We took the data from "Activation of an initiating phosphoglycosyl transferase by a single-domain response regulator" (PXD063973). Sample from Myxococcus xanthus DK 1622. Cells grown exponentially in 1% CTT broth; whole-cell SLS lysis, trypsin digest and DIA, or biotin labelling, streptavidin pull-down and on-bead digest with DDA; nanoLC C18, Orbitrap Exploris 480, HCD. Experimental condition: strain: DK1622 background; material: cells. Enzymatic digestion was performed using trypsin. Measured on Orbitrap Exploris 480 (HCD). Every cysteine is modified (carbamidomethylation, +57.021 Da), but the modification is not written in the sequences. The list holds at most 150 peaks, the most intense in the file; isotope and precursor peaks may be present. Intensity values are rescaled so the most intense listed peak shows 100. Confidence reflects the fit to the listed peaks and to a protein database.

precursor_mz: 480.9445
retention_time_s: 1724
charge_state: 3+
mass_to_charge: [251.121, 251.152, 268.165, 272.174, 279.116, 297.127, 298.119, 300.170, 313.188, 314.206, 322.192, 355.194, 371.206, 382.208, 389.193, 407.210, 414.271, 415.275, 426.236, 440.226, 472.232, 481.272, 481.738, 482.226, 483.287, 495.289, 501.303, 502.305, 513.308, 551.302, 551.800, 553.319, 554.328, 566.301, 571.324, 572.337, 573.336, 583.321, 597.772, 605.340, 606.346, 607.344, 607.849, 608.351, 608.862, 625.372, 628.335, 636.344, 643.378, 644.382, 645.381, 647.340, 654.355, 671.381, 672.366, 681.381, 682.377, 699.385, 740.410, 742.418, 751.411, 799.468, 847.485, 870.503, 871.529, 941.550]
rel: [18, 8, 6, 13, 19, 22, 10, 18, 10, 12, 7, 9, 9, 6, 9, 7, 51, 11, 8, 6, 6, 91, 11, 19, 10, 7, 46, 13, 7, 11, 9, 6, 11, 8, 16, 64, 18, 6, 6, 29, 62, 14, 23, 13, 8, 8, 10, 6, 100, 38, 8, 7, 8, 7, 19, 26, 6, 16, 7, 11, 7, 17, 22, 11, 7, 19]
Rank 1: TVLWAAGVAASPVAK (99%)
Mods: none; Formula: C67H109N17O18; Calculated monoisotopic mass: 1439.8136 Da; Cleavages seen: 9 of 14; Source protein: NADH:ubiquinone reductase (non-electrogenic) (MXAN_1442, Q1DCC4); Residues: 259-273; Taxon: Myxococcus xanthus; Precursor neutral mass: 1439.812 Da; Order taken from the database: T1-L3, P12-K15
Fragment annotation:
251.152 y5²⁺
268.165 internal-PVA
272.174 internal-LW-CO
300.170 internal-LW
313.188 y7-H2O²⁺
314.206 b3
322.192 y7²⁺
371.206 internal-LWA
414.271 y4
415.275 y4+i
483.287 y5-H2O
501.303 y5
502.305 y5+i
553.319 b5-H2O
554.328 y6-H2O
571.324 b5
572.337 y6
573.336 y6+i
625.372 y7-H2O
643.378 y7
644.382 y7+i
645.381 y7+2i
699.385 b7
799.468 y9
870.503 y10
941.550 y11